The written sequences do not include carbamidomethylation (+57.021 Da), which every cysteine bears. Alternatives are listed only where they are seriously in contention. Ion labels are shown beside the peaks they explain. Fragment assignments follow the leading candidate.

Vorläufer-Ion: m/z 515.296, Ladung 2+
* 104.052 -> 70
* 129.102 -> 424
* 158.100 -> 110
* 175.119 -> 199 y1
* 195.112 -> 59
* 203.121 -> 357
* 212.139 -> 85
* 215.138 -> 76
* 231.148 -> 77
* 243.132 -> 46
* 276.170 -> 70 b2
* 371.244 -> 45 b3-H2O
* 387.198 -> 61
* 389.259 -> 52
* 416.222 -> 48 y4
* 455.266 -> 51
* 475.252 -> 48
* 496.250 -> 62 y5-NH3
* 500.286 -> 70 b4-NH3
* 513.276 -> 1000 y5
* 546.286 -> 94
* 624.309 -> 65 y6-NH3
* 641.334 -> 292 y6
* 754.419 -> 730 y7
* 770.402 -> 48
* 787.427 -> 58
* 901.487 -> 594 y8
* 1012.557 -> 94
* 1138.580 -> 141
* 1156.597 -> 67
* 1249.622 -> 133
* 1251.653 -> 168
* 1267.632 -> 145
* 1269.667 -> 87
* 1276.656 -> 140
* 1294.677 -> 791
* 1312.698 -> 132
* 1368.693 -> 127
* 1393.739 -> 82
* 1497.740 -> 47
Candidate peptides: {"KFLQPGSPR": 0.99}
Mods: none
Monoisotopic mass: 1028.5767 Da
Explained intensity: 45%
Cleavages seen: 6 of 8
Observed mass: 1028.577 Da
Residues the ladder does not order: G6-P8

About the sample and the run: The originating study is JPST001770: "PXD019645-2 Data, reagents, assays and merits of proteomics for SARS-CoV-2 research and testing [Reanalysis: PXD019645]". Proteolysis was carried out with trypsin. Source instrument: Orbitrap Fusion Lumos.